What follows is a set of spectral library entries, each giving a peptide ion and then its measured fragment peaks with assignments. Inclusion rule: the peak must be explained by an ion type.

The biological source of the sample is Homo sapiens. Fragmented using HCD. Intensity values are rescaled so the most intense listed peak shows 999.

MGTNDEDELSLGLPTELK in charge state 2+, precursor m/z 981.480
129.103	53	y1-H2O+
201.124	42	int LS
490.290	66	y4+
519.186	119	b5+
587.342	999	y5+
700.429	59	y6+
757.448	441	y7+
870.536	186	y8+
957.565	354	y9+
972.956	126	parent-NH3++
1070.650	178	y10+
1314.721	181	y12+
1443.756	61	y13+
Conf.: 99%

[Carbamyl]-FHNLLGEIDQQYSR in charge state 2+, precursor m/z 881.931
110.072	999	Imm-H
120.081	110	Imm-F
158.093	45	y1-NH3+
175.119	154	y1+
227.175	56	int LL
245.124	42	y2-NH3+
252.109	261	int HN
328.141	409	b2+
365.193	67	int HNL
414.187	52	a3+
425.157	130	b3-NH3+
442.184	406	b3+
555.269	136	b4+
664.306	44	y5-NH3+
681.333	480	y5+
796.360	81	y6+
909.447	157	y7+
1095.508	500	y9+
1208.590	261	y10+
1321.674	117	y11+
1435.719	99	y12+
Conf.: 99%

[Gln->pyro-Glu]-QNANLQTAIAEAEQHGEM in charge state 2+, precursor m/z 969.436
110.071	79	Imm-H
186.087	139	int NA
200.139	124	int NL-CO
226.082	70	b2+
228.134	127	int NL
269.124	68	a3+
297.119	187	b3+
383.167	123	a4+
394.135	86	b4-NH3+
411.162	645	b4+
473.181	296	y4+
496.250	117	a5+
524.246	999	b5+
583.229	56	y5-H2O+
584.213	64	y5-NH3+
601.240	76	y5+
635.278	101	b6-NH3+
730.281	90	y6+
735.342	278	b7-H2O+
753.353	146	b7+
801.319	196	y7+
806.378	216	b8-H2O+
930.361	142	y8+
1001.398	459	y9+
1114.482	203	y10+
1185.519	171	y11+
1286.567	209	y12+
1397.604	75	y13-NH3+
1414.627	57	y13+
Conf.: 99%

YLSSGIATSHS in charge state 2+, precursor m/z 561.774
110.072	34	Imm-H
136.075	864	Imm-Y
225.098	39	y2-H2O+
243.109	186	y2+
249.159	999	a2+
277.154	298	b2+
330.139	60	y3+
431.189	82	y4+
502.223	237	y5+
672.330	87	y7+
759.366	156	y8+
846.393	646	y9+
Conf.: 99%

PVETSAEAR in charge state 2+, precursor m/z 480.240
158.092	19	y1-NH3+
169.133	899	a2+
175.118	78	y1+
197.127	331	b2+
201.086	14	int AE
229.128	18	y2-NH3+
246.155	302	y2+
298.175	13	a3+
326.169	101	b3+
375.195	26	y3+
427.218	19	b4+
446.234	66	y4+
471.236	13	parent-H2O++
533.264	158	y5+
616.301	21	y6-H2O+
634.312	423	y6+
745.342	190	y7-H2O+
763.353	999	y7+
844.412	21	y8-H2O+
862.420	277	y8+
Conf.: 99%

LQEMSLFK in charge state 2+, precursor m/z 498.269
120.082	50	Imm-F
129.103	60	y1-H2O+
130.087	41	y1-NH3+
147.114	111	y1+
214.156	32	a2+
225.124	170	b2-NH3+
242.151	353	b2+
258.109	35	int QE
261.091	22	int EM
276.173	32	y2-H2O+
294.183	246	y2+
330.113	51	int EMS-H2O
348.124	50	int EMS
371.194	57	b3+
407.267	86	y3+
432.720	206	y7-H2O++
441.725	53	y7++
461.211	34	int EMSL
489.758	34	parent-NH3++
494.300	179	y4+
571.254	27	b5-H2O+
572.245	23	b5-NH3+
589.267	19	b5+
625.341	225	y5+
736.372	109	y6-H2O+
754.384	999	y6+
864.432	43	y7-H2O+
865.417	407	y7-NH3+
882.443	305	y7+
Conf.: 99%